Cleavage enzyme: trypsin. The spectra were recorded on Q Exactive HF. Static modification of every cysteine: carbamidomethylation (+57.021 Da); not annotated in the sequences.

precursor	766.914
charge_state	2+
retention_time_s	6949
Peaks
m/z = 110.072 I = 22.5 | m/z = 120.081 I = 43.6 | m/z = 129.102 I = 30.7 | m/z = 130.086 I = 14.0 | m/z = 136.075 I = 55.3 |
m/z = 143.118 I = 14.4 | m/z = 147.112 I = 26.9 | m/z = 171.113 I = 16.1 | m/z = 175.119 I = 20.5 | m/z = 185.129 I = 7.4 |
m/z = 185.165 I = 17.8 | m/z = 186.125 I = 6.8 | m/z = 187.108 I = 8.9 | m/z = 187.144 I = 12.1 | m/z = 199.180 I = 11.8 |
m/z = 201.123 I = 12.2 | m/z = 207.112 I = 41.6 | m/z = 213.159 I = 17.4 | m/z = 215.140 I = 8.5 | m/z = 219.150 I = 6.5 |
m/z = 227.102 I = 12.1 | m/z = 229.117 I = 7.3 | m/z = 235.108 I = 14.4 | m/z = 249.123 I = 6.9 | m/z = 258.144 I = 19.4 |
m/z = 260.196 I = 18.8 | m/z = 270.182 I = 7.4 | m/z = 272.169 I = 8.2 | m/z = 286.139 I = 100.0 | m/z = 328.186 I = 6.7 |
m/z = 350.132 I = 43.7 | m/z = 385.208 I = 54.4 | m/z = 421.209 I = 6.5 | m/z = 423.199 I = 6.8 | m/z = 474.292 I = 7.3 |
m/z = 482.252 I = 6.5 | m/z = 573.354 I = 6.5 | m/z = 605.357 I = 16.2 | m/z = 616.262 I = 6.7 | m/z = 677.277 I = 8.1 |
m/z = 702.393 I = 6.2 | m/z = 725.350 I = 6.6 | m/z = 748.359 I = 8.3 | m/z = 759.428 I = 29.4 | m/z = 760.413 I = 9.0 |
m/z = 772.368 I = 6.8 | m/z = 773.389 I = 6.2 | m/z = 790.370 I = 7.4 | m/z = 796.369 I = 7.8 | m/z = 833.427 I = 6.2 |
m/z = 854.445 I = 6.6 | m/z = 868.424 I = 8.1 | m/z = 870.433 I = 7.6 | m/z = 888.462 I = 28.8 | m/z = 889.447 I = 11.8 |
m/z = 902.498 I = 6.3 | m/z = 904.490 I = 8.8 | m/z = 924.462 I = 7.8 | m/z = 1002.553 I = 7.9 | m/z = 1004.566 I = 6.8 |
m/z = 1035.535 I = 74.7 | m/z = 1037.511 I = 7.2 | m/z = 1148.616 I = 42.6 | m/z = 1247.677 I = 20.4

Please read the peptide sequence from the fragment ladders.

The precursor at m/z 766.914, charge 2+, has a neutral mass of 1531.813 Da.

Beginning at water plus a proton (19.018), read the y ions from the C-terminus:
y1 147.112: +128.094 = K
y2 260.196: +113.084 = L/I
y4 474.292: +214.096 = possibly D + V
y5 573.354: +99.062 = V
y6 702.393: +129.039 = E
y7 759.428: +57.035 = G
y8 888.462: +129.034 = E
y9 1035.535: +147.073 = F
y10 1148.616: +113.081 = L/I
y11 1247.677: +99.061 = V
Step from the final y ion to the whole peptide (MH+): 285.14 = possibly E + R, or V + W

Series: b; read from: N-terminus; start: a proton (1.007):
b(n) 286.139: +285.132 = possibly E + R, or V + W
b(n) 385.208: +99.069 = V

Putting the steps together: [gap 285.132]VLFEGEV[gap 214.096]LK. This is not a full sequence. Mass does not tell L from I, so L stands for either.

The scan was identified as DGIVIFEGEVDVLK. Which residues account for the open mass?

DGI accounts for the 285.132 gap (calc. 285.132).
DV accounts for the 214.096 gap (calc. 214.095).
The whole peptide comes to 1531.813 Da, against 1531.813 measured.

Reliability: firm
Marked peaks: 120.08: immonium F, 129.10: y1-H2O, 130.09: y1-NH3, 143.12: GI-CO internal, 147.11: y1, 171.11: GI internal, 185.17: IV-CO internal, 201.12: EV-CO internal, 213.16: IV internal, 229.12: EV internal, 258.14: a3, 260.20: y2, 270.18: GIV internal, 286.14: b3, 328.19: DVL internal, 385.21: b4, 474.29: y4, 573.35: y5, 702.39: y6, 759.43: y7, 888.46: y8, 1035.54: y9, 1148.62: y10, 1247.68: y11